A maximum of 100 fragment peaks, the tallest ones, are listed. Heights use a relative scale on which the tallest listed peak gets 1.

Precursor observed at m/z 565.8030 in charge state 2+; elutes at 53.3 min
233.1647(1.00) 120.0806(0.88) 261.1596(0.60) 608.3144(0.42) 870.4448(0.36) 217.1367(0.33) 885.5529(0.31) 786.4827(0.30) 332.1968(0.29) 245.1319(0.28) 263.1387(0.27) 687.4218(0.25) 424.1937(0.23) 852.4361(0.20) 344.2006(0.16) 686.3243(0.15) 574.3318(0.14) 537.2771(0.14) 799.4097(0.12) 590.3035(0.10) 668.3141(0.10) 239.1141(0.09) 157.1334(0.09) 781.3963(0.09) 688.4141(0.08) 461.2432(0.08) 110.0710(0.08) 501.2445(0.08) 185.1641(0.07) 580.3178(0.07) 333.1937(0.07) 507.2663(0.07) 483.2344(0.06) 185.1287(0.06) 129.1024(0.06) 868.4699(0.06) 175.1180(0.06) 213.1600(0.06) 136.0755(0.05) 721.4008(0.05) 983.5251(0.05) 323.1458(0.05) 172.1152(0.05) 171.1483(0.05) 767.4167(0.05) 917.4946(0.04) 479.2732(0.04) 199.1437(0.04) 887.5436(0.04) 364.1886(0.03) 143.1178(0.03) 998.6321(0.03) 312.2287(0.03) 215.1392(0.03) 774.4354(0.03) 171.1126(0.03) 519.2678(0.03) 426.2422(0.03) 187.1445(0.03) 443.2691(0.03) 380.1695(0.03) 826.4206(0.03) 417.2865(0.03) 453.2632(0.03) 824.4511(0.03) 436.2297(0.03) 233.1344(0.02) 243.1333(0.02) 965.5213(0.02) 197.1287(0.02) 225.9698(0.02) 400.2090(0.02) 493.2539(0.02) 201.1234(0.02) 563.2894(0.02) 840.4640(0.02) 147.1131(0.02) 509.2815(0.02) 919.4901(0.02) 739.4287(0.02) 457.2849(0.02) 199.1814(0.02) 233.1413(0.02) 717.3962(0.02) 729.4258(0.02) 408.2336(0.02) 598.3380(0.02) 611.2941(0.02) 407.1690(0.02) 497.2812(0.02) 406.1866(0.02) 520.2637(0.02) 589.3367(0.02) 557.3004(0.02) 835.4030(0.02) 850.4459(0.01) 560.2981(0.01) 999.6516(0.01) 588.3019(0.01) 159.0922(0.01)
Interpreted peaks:
263.1387	y2
364.1886	y3
501.2445	y4
686.3243	y6
799.4097	y7
400.2090	y7++
870.4448	y8
983.5251	y9
261.1596	b2
332.1968	b3
767.4167	b7
868.4699	b8
965.5213	b9
483.2344	y4-H2O
611.2941	y5-H2O
668.3141	y6-H2O
781.3963	y7-H2O
852.4361	y8-H2O
233.1647	a2
739.4287	a7
143.1178	int(LG-CO)
157.1334	int(LA-CO)
171.1126	int(LG)
185.1287	int(LA)
239.1141	int(HT)
323.1458	int(GQH)
424.1937	int(GQHT)
436.2297	int(LGQH)
110.0710	H immonium
120.0806	F immonium
Possible sequences:
  FLALGQHTPF 99%
Modified residues: none | Molecular formula: C55H79N13O13 | Calculated mass: 1129.5920 Da | Error: -0.5 ppm | Share of listed intensity explained: 54% | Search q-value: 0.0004 | Neutral mass: 1129.591 Da | Cleavage: one end was not made by the enzyme | Stretches of unproven order: G5-Q6

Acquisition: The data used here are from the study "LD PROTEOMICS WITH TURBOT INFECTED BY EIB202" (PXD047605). Sample organism: Scophthalmus maximus. Experimental condition: material: liver lipid droplets; time: 48 hours post-injection; treatment: PBS injection (control). enzyme=trypsin. Spectra from Q Exactive HF, fragmentation method HCD.